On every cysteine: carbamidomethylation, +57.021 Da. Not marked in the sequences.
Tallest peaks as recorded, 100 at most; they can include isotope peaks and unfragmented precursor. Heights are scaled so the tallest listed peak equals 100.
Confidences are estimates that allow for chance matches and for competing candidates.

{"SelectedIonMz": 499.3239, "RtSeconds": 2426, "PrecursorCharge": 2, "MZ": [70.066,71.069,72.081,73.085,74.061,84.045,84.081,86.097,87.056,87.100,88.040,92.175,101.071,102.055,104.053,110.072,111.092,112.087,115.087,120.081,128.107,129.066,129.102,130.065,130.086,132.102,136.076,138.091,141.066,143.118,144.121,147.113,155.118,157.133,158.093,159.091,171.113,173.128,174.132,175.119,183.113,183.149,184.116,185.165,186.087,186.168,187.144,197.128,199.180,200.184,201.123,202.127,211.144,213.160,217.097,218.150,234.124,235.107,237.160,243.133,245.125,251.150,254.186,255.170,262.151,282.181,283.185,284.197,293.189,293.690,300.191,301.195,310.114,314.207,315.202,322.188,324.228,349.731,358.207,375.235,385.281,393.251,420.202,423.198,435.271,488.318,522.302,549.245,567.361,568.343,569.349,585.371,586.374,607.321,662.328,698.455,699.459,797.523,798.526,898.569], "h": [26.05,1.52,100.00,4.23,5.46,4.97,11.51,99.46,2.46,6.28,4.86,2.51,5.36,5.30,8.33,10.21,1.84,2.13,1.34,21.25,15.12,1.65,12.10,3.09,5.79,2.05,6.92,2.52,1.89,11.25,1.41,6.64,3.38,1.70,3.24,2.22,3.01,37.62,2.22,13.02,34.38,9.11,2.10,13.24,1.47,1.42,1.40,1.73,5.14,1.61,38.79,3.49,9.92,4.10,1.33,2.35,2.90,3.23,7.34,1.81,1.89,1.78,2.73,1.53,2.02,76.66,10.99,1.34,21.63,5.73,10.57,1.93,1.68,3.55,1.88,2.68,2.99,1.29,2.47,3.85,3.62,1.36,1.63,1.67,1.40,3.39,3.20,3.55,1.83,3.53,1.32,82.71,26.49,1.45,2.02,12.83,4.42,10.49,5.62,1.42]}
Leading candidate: VTVIPLLSR
Confidence in the match: 99%
Lower-ranked matches: nothing close
PTMs: none; Matched intensity: 76%; Bonds covered: 8 of 8; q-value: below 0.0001; Precursor neutral mass: 996.633 Da
Identified fragments:
70.066,imm. P
71.069,imm. P 13C
72.081,imm. V
73.085,imm. V 13C
74.061,imm. T
86.097,imm. L/I
87.100,imm. L/I 13C
112.087,imm. R-NH3
158.093,y1-NH3
173.128,a2
174.132,a2 13C
175.119,y1
183.113,b2-H2O
183.149,int(IP-CO)
184.116,b2-H2O 13C
185.165,int(VI-CO)
186.168,int(VI-CO) 13C
201.123,b2
202.127,b2 13C
211.144,int(IP)
213.160,int(VI)
245.125,y2-NH3
262.151,y2
282.181,b3-H2O
283.185,b3-H2O 13C
293.189,y5 2+
293.690,y5 2+ 13C
300.191,b3
301.195,b3 13C
314.207,int(TVI)
324.228,int(IPL)
349.731,y6 2+
358.207,y3-NH3
375.235,y3
488.318,y4
567.361,y5-H2O
568.343,y5-NH3
569.349,y5-NH3 13C
585.371,y5
586.374,y5 13C
698.455,y6
699.459,y6 13C
797.523,y7
798.526,y7 13C
898.569,y8
Looks chimeric with: HGDIILKPLDGMGGASIFR, 4+, precursor 500.02. Ions: b3 310.114, y2 322.188, b4 423.198, y3 435.271, y4 522.302

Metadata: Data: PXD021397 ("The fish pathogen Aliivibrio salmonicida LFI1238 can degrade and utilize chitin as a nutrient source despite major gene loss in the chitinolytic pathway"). The sample comes from Aliivibrio salmonicida LFI1238. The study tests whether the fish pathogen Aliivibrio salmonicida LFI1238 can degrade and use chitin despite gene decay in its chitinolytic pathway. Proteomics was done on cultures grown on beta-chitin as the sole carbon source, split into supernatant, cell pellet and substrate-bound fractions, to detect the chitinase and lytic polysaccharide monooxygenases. The sample: strain: LFI1238; medium: minimal medium with 1% beta-chitin as sole carbon source; time: mid-exponential phase. The enzyme used for digestion was trypsin. Which instrument and fragmentation? Q Exactive and HCD.